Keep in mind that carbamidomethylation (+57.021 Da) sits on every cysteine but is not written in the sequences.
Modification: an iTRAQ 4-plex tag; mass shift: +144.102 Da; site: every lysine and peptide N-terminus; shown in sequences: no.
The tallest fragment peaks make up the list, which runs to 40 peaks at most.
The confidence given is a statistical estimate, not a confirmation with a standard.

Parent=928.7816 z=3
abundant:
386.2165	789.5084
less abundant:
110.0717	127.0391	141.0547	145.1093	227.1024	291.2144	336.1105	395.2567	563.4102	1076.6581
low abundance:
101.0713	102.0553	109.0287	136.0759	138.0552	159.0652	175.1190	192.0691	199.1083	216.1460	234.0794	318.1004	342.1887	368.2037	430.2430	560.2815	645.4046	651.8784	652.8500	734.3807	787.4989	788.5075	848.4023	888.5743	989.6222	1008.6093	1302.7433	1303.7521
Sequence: ATS[Phospho]PPHLDGTS[Phospho]NPESTVPEKK
Reliability: tentative
Other candidates: ATS[Phospho]PPHLDGT[Phospho]SNPESTVPEKK [speculative]
The peaks do not settle the modification site.
Interpreted peaks for the first candidate:
y4	789.5084
b3-H3PO4	386.2165
y4 2+	395.2567
immonium H	110.0717
y2	563.4102
y1	291.2144
intact tag	145.1093
y7	1076.6581
int PE	227.1024
b1	216.1460
y6	989.6222
y9 2+	651.8784
y5	888.5743
int PE-CO	199.1083
int PPHLD	560.2815
immonium E	102.0553
y9	1302.7433

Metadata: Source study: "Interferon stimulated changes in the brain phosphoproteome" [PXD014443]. This sample is of Mus musculus origin. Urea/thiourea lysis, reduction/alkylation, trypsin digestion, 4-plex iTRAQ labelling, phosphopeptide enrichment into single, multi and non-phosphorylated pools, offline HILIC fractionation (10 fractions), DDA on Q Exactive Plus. The peptides come from proteins digested with trypsin.